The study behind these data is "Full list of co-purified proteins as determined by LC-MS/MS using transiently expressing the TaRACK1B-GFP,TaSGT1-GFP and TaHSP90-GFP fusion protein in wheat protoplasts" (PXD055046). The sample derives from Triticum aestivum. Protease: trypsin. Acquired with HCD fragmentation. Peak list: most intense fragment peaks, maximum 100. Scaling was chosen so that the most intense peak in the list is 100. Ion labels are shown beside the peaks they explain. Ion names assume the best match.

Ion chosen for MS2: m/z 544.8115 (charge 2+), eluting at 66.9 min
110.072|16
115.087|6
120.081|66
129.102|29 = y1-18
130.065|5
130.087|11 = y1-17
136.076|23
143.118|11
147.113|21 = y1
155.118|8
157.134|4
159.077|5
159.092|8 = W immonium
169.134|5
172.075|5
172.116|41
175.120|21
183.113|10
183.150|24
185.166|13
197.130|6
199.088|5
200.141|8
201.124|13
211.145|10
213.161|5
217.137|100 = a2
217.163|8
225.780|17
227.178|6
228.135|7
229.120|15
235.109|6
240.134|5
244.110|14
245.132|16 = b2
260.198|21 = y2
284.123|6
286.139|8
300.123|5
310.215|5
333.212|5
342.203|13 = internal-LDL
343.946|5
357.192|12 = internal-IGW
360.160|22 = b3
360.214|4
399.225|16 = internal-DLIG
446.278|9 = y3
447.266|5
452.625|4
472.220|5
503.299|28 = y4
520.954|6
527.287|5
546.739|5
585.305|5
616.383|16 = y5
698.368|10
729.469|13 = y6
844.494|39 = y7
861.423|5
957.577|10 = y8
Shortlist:
- MLDLIGWLK (prob. 0.99)
Chemical formula: C52H85N11O12S
Calculated monoisotopic mass: 1087.6100 Da
Error: -1.4 ppm
Neutral mass: 1087.608 Da
Stretches of unproven order: none